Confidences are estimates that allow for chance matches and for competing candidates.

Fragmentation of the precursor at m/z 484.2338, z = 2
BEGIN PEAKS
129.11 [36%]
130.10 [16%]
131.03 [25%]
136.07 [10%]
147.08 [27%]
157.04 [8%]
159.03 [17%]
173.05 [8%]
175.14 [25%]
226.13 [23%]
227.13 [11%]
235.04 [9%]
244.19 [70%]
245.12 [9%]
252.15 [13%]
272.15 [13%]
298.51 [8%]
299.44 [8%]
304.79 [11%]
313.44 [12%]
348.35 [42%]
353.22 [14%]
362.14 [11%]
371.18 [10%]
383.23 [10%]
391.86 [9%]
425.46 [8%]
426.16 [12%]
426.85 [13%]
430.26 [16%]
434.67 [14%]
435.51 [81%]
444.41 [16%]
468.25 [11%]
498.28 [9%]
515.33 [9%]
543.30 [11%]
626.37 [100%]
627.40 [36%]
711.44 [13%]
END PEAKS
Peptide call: SADRLT[Phospho]PK (almost certain, 99%)
Modifications: phosphorylation on T6; Calculated monoisotopic mass: 966.4536 Da; Precursor error: -0.5 ppm; Bond coverage: 5 of 7; Source protein: Phosphatidate phosphatase LPIN1 (Lpin1, Q91ZP3); Position in protein: 293-300
Fragment ions:
b6-H3PO4: 626.37
precursor-H3PO4++: 435.51
y2: 244.19
y1-H2O: 129.11
b6-H3PO4 13C: 627.40
y1: 147.08
a2: 131.03
y2-H2O: 226.13
b2: 159.03
b4: 430.26
y6-H3PO4: 711.44
b5: 543.30
a5: 515.33

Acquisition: Sample origin: Mus musculus. Data were collected on Orbitrap Fusion Lumos. Fragment m/z values are accurate only to about 0.5.